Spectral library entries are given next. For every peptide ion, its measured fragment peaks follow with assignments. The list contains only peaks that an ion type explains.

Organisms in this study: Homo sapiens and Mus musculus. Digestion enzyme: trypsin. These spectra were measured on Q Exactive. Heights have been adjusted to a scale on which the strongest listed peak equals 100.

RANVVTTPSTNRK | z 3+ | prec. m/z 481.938
mass=129.1026;height=100 "y1-H2O"
mass=130.0868;height=10 "y1-NH3"
mass=147.1132;height=11 "y1"
mass=312.1833;height=11 "b6-H2O 2+"
mass=321.1917;height=9 "b6 2+"
mass=342.1887;height=5 "b3"
mass=351.6983;height=25 "y6 2+"
mass=362.7068;height=5 "b7-H2O 2+"
mass=413.2633;height=6 "a4"
mass=441.2567;height=30 "b4"
mass=523.2946;height=5 "b5-NH3"
mass=540.3259;height=20 "b5"
mass=605.3453;height=13 "y5"
mass=623.3646;height=14 "b6-H2O"
mass=641.3762;height=15 "b6"
mass=684.3795;height=6 "y6-H2O"
mass=702.3903;height=43 "y6"
mass=714.4226;height=5 "a7"
mass=742.4197;height=12 "b7"
mass=803.4331;height=5 "y7"
mass=904.4811;height=10 "y8"
ID confidence: 99%

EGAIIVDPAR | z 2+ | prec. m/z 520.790
mass=72.0813;height=17 "imm(V)"
mass=84.0447;height=13 "imm(E-H2O)"
mass=86.0968;height=100 "imm(L/I)"
mass=101.0711;height=13 "GA-CO internal"
mass=102.0550;height=7 "a1"
mass=112.0869;height=3 "imm(R-NH3)"
mass=129.0657;height=3 "GA internal"
mass=159.0763;height=3 "a2"
mass=169.0610;height=7 "b2-H2O"
mass=175.1186;height=18 "y1"
mass=187.0709;height=13 "b2"
mass=199.1801;height=18 "II-CO internal"
mass=227.1749;height=7 "II internal"
mass=240.0971;height=8 "b3-H2O"
mass=242.1489;height=5 "GAI internal"
mass=246.1553;height=5 "y2"
mass=258.1078;height=28 "b3"
mass=326.1839;height=5 "y3-NH3"
mass=343.2076;height=69 "y3"
mass=353.1809;height=11 "b4-H2O"
mass=371.1908;height=9 "b4"
mass=458.2345;height=12 "y4"
mass=557.3030;height=34 "y5"
mass=670.3865;height=39 "y6"
mass=783.4710;height=10 "y7"
ID confidence: 99%

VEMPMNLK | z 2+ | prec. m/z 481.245
mass=70.0657;height=46 "imm(P)"
mass=72.0813;height=100 "imm(V)"
mass=84.0447;height=20 "imm(E-H2O)"
mass=84.0811;height=15 "imm(K-NH3)"
mass=86.0968;height=100 "imm(L/I)"
mass=87.0558;height=3 "imm(N)"
mass=102.0551;height=17 "imm(E)"
mass=104.0530;height=22 "imm(M)"
mass=129.1021;height=23 "y1-H2O"
mass=130.0861;height=7 "y1-NH3"
mass=147.1125;height=13 "y1"
mass=201.1229;height=48 "a2"
mass=229.1180;height=51 "b2"
mass=260.1969;height=4 "y2"
mass=301.6693;height=6 "y5 2+"
mass=343.1426;height=10 "PMN internal"
mass=374.2393;height=8 "y3"
mass=456.2269;height=5 "PMNL internal"
mass=505.2837;height=3 "y4"
mass=602.3322;height=32 "y5"
mass=733.3719;height=18 "y6"
ID confidence: 99%

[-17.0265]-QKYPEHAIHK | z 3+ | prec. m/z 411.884
mass=86.0970;height=21 "imm(L/I)"
mass=101.0715;height=4 "imm(Q)"
mass=101.1079;height=4 "imm(K)"
mass=102.0554;height=19 "imm(E)"
mass=110.0717;height=83 "imm(H)"
mass=129.1025;height=100 "y1-H2O"
mass=130.0865;height=24 "y1-NH3"
mass=136.0759;height=25 "imm(Y)"
mass=147.1129;height=23 "y1"
mass=199.1077;height=7 "PE-CO internal"
mass=222.1237;height=13 "b2-H2O"
mass=223.1075;height=5 "b2-NH3"
mass=227.1019;height=7 "PE internal"
mass=240.1343;height=30 "b2"
mass=251.1501;height=5 "IH internal"
mass=266.1617;height=10 "y2-H2O"
mass=284.1713;height=11 "y2"
mass=303.1800;height=8 "y5 2+"
mass=322.1871;height=9 "HAI internal"
mass=375.2042;height=6 "a3"
mass=383.6802;height=7 "b6 2+"
mass=385.1870;height=13 "b3-H2O"
mass=397.2564;height=4 "y3"
mass=403.1975;height=20 "b3"
mass=405.8807;height=19 "p-H2O 3+"
mass=407.2221;height=16 "y7-H2O 2+"
mass=416.2274;height=23 "y7 2+"
mass=419.1992;height=3 "b7 2+"
mass=435.1984;height=5 "PEHA internal"
mass=450.2853;height=4 "y4-H2O"
mass=468.2946;height=12 "y4"
mass=488.7519;height=9 "y8-H2O 2+"
mass=497.7590;height=12 "y8 2+"
mass=500.2525;height=4 "b4"
mass=548.2846;height=6 "PEHAI internal"
mass=605.3530;height=10 "y5"
mass=629.2919;height=6 "b5"
mass=685.3441;height=5 "PEHAIH internal"
mass=716.3912;height=5 "y6-H2O"
mass=837.3881;height=4 "b7"
mass=950.4665;height=4 "b8"
ID confidence: 99%